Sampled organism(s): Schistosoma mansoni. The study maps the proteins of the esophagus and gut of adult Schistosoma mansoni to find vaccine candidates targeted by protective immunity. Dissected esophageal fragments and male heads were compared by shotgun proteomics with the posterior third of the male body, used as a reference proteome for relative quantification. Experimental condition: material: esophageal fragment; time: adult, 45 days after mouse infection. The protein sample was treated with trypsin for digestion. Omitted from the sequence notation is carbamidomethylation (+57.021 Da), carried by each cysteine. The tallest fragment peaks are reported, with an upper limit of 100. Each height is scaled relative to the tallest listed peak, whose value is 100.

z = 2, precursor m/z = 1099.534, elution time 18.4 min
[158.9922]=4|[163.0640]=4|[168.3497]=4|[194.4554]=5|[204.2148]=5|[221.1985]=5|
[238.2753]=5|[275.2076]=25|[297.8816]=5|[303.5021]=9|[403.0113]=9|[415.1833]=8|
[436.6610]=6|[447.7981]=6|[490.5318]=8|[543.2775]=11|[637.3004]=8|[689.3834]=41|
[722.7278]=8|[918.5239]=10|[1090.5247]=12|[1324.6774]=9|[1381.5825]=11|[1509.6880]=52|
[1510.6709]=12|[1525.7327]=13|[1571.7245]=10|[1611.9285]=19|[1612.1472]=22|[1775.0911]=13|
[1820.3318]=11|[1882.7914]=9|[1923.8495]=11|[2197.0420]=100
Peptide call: EASASVQSNPTGETKPTTDKK with a sodium ion in place of a proton (+21.982 Da); the site is not settled
Assignment confidence: toss-up, 40%
Lower-ranked matches: n/a
Neutral mass: 2197.053 Da
Fragment matches: 1509.6880 is b15; 689.3834 is y6; 275.2076 is y2; 1525.7327 is y14; 1090.5247 is precursor-H2O(2+); 1381.5825 is b14; 543.2775 is internal PTTDK; 1923.8495 is b19; 918.5239 is y8; 1324.6774 is y12; 415.1833 is internal PTTD